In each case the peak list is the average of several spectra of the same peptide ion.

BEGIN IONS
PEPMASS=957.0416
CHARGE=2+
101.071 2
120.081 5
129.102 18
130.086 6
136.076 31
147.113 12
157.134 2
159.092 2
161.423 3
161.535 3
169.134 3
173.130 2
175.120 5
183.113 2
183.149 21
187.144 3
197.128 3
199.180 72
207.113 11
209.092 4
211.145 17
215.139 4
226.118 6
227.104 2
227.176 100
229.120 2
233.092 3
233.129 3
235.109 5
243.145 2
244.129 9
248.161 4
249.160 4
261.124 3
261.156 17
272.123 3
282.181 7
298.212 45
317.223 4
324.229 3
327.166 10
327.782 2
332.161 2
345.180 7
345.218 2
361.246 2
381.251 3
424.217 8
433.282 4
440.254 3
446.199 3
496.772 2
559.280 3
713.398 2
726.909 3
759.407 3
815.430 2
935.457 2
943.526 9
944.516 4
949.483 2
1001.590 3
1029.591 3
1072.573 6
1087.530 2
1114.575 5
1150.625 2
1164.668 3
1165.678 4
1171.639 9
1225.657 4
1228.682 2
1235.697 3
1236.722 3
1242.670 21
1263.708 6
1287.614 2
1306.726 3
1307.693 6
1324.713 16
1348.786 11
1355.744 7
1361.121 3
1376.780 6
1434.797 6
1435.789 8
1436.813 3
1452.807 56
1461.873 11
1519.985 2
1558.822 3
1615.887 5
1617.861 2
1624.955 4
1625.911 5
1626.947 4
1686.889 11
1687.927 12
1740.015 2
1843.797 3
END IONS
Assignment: LIAYPIAVEALSLIYNK and a sodium ion in place of a proton (+21.982 Da), position not fixed by the fragments
How sure: 0.99
Source protein: Maltose/maltodextrin-binding periplasmic protein (malE, P0AEX9) | Location: 129-145 | Organism: Escherichia coli
Fragment assignments: 227.176 b2 | 199.180 a2 | 1452.807 y13 | 298.212 b3 | 136.076 immonium Y | 183.149 int(PI-CO) | 1242.670 y11 | 211.145 int(PI) | 1686.889 y15 | 207.113 int(AY-CO) | 1171.639 y10 | 943.526 y8 | 1435.789 y13-NH3 | 1355.744 y12 | 282.181 int(PIA) | 1072.573 y9 | 1434.797 y13-H2O | 1615.887 y14 | 235.109 int(AY) | 944.516 y8 13C | 1225.657 y11-NH3 | 1436.813 y13-NH3 13C | 446.199 y3 | 233.129 int(YP-CO) | 726.909 y13 2+ | 759.407 y6 | 381.251 int(PIAV) | 261.124 int(YP) | 559.280 y4 | 332.161 int(AYP) | 229.120 int(VE)

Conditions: The analysed material came from Escherichia coli. The spectra were recorded with HCD fragmentation.